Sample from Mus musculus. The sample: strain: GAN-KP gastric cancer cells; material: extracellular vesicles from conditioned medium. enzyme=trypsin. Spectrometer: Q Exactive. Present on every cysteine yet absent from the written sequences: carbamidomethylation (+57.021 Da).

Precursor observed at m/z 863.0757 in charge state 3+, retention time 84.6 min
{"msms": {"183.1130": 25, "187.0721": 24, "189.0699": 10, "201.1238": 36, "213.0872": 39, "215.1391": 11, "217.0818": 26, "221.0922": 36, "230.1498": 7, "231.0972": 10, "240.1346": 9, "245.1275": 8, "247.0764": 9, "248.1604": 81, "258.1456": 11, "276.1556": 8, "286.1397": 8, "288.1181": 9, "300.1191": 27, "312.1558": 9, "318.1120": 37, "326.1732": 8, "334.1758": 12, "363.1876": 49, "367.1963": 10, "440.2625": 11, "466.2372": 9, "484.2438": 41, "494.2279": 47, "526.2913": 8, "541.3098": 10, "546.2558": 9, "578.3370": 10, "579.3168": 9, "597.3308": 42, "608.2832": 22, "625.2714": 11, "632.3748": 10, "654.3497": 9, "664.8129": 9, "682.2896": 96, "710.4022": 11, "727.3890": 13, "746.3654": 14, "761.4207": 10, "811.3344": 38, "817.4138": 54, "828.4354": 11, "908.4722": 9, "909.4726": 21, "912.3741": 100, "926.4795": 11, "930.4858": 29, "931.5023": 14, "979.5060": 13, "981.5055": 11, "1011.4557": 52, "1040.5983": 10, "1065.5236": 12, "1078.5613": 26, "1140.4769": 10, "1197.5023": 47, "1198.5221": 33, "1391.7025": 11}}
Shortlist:
1. YGLPDSLAILSEMGEVTEGMMDTK, firm
Chemical formula: C110H179N25O40S3; Calculated mass: 2586.1903 Da; Error: +5.8 ppm; Explained intensity: 70%; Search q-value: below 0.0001; Source protein: PAT complex subunit CCDC47 (Ccdc47, Q9D024); Residues: 293-316; Measured neutral mass: 2586.205 Da; Order not fixed by the main ion series: Y1-G2, P4-D5, S6-L7, L10-M13, T23-K24
Peak labels: [(183.1130, "internal-SL-H2O"), (187.0721, "internal-GE"), (189.0699, "internal-MG"), (201.1238, "internal-SL"), (213.0872, "internal-PD"), (217.0818, "internal-SE"), (221.0922, "b2"), (230.1498, "y2-H2O"), (231.0972, "internal-TE"), (247.0764, "internal-MD"), (248.1604, "y2"), (286.1397, "internal-GEV"), (288.1181, "internal-TEG"), (300.1191, "internal-PDS"), (318.1120, "internal-EMG"), (326.1732, "internal-LPD"), (334.1758, "b3"), (363.1876, "y3"), (484.2438, "internal-PDSLA"), (494.2279, "y4"), (546.2558, "b5"), (625.2714, "y5"), (682.2896, "y6"), (746.3654, "b7"), (811.3344, "y7"), (817.4138, "b8"), (912.3741, "y8"), (930.4858, "b9"), (1011.4557, "y9"), (1140.4769, "y10"), (1197.5023, "y11")]